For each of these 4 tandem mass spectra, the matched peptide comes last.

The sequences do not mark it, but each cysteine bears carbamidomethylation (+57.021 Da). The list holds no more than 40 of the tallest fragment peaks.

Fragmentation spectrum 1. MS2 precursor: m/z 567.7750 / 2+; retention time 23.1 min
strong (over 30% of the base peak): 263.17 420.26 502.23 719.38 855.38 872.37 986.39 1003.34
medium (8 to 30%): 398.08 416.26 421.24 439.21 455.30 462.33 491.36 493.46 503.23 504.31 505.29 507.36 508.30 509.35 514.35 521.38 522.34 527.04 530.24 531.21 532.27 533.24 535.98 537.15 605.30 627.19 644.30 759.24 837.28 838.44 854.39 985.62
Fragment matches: 263.17 -> y2, 491.36 -> y4, 605.30 -> y5, 719.38 -> y6, 416.26 -> b4, 530.24 -> b5, 644.30 -> b6, 759.24 -> b7, 872.37 -> b8, 1003.34 -> b9, 627.19 -> b6-NH3, 854.39 -> b8-H2O, 855.38 -> b8-NH3, 986.39 -> b9-NH3
Likeliest peptide: SNTLNNDIML [confident, 99%]
Formula: C46H79N13O18S; Intensity explained: 54%; Precursor neutral mass: 1133.535 Da; Peptide ends: one end was not made by the enzyme

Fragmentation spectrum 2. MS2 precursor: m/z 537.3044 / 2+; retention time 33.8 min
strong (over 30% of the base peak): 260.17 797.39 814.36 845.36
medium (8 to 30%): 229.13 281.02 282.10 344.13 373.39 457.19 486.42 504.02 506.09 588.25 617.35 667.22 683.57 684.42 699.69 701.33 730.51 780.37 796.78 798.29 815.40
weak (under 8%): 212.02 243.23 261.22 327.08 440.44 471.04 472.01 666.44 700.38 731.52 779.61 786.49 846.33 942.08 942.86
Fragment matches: 260.17 -> y2, 373.39 -> y3, 486.42 -> y4, 617.35 -> y5, 730.51 -> y6, 845.36 -> y7, 229.13 -> b2, 344.13 -> b3, 457.19 -> b4, 588.25 -> b5, 701.33 -> b6, 814.36 -> b7, 243.23 -> y2-NH3, 212.02 -> b2-NH3, 327.08 -> b3-NH3, 797.39 -> b7-NH3, 786.49 -> a7, 731.52 -> y6 isotope, 798.29 -> b7-NH3 isotope, 815.40 -> b7 isotope, 846.33 -> y7 isotope
Likeliest peptide: NNDIMLIKL [confident, 99%]
Formula: C47H84N12O14S; Intensity explained: 73%; Precursor neutral mass: 1072.594 Da

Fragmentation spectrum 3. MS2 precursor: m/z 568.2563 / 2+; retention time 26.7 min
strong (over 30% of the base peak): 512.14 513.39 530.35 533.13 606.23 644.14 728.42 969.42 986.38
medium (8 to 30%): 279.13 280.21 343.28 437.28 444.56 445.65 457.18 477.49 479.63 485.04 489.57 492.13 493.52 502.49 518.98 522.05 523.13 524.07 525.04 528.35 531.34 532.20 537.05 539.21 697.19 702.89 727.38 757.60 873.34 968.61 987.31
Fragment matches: 492.13 -> y4, 606.23 -> y5, 530.35 -> b5, 644.14 -> b6, 873.34 -> b8, 986.38 -> b9, 512.14 -> b5-H2O, 969.42 -> b9-NH3, 531.34 -> b5 isotope, 987.31 -> b9 isotope
Likeliest peptide: NSNTLNNDIM [fairly confident, 90%]
Formula: C44H74N14O19S; Intensity explained: 43%; Precursor neutral mass: 1134.498 Da; Peptide ends: one end was not made by the enzyme

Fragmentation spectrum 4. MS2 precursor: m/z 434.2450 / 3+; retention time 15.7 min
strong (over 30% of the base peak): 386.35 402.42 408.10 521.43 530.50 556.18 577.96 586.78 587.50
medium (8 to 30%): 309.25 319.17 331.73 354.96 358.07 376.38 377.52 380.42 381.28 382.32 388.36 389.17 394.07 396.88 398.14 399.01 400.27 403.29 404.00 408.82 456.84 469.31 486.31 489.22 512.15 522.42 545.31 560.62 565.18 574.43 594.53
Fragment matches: 376.38 -> y3, 358.07 -> y6++, 530.50 -> y9++, 586.78 -> y10++, 486.31 -> b4
Likeliest peptide: KLEDTPKINSR [confident, 99%]
Formula: C55H97N17O19; Intensity explained: 21%; Precursor neutral mass: 1299.713 Da; Peptide ends: one end was not made by the enzyme

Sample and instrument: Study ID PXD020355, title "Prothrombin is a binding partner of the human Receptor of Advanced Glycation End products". The sample was prepared from Homo sapiens. Pull-down from human plasma with the RAGE ectodomain, SDS-PAGE, in-gel reduction/alkylation, sequential trypsin then chymotrypsin digestion; nanoLC on a C18 PepMap column, LTQ-Orbitrap XL, positive ESI, DDA with top-9 CID. The enzyme used for digestion was chymotrypsin. The peptide ions were fragmented by CID. Fragment tolerance: 0.5 m/z.